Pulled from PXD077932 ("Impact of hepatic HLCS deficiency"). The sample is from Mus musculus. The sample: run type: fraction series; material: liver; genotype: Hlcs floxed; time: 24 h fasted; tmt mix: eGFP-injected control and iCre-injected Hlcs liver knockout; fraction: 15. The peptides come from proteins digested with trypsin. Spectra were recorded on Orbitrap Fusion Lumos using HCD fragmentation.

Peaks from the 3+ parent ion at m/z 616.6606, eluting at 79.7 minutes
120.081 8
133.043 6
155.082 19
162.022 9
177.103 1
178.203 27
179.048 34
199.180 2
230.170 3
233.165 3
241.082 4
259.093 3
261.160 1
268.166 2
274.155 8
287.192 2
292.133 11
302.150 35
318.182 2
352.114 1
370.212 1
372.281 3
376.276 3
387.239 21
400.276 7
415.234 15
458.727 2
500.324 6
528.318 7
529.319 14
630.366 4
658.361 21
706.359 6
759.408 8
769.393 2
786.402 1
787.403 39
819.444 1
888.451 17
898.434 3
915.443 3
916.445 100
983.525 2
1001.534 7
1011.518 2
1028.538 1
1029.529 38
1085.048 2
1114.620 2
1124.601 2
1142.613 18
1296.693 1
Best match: [TMT6plex]-GIEEEEILPGFILC[Carbamidomethyl], high
Modifications: a TMT 6/10/11-plex tag on the N-terminus and carbamidomethylation on C14; Monoisotopic mass: 1846.9589 Da; Matched intensity: 83%; Cleavages seen: 11 of 13; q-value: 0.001; Measured neutral mass: 1846.960 Da; Residues whose order the peaks leave open: P9-G10, F11-I12
Annotated peaks:
m/z 120.081: imm. F
m/z 133.043: imm. C(cam)
m/z 155.082: int(PG)
m/z 179.048: y1
m/z 230.170: cleaved tag
m/z 233.165: int(FI-CO)
m/z 241.082: int(EE-H2O)
m/z 259.093: int(EE)
m/z 261.160: int(FI)
m/z 268.166: int(LPG)
m/z 287.192: b1
m/z 292.133: y2
m/z 302.150: int(PGF)
m/z 318.182: int(GFI)
m/z 372.281: a2
m/z 400.276: b2
m/z 415.234: int(LPGF)
m/z 528.318: int(PGFIL)
m/z 529.319: b3
m/z 630.366: a4
m/z 658.361: b4
m/z 706.359: y6
m/z 759.408: a5
m/z 769.393: b5-H2O
m/z 787.403: b5
m/z 819.444: y7
m/z 888.451: a6
m/z 898.434: b6-H2O
m/z 916.445: b6
m/z 1001.534: a7
m/z 1011.518: b7-H2O
m/z 1029.529: b7
m/z 1114.620: a8
m/z 1124.601: b8-H2O
m/z 1142.613: b8
m/z 1296.693: b10